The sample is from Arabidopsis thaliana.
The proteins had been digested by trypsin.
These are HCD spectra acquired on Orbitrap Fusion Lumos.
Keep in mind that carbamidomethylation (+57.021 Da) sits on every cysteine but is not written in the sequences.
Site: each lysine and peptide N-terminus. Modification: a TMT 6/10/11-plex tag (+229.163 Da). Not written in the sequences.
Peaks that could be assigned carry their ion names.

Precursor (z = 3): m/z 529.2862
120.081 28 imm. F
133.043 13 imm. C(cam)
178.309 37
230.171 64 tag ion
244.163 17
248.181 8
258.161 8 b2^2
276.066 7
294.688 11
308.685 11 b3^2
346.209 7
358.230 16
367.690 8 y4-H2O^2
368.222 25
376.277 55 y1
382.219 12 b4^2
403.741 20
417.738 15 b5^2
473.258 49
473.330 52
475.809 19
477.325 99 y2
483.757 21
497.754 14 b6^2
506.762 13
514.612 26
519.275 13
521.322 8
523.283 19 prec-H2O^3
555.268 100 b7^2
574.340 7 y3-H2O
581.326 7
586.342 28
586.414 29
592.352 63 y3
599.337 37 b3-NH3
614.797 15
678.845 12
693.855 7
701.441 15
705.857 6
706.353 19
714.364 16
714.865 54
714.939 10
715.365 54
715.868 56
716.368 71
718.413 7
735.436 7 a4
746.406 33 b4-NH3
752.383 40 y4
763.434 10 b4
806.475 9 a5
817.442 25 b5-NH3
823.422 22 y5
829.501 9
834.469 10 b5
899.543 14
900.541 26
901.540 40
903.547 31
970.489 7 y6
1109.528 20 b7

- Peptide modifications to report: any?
  None to report.

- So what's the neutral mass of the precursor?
  1584.837 Da, which is the difference m/z − 1.00728 multiplied by 3.

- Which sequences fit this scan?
  RETFACDTK, probability 99%

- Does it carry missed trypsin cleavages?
  1 altogether: after R1.

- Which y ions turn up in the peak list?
  y1, y2, y3, y4, y5 and y6.

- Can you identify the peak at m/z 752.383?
  m/z 752.383: y4, the last 4 residues (CDTK), charge 1+.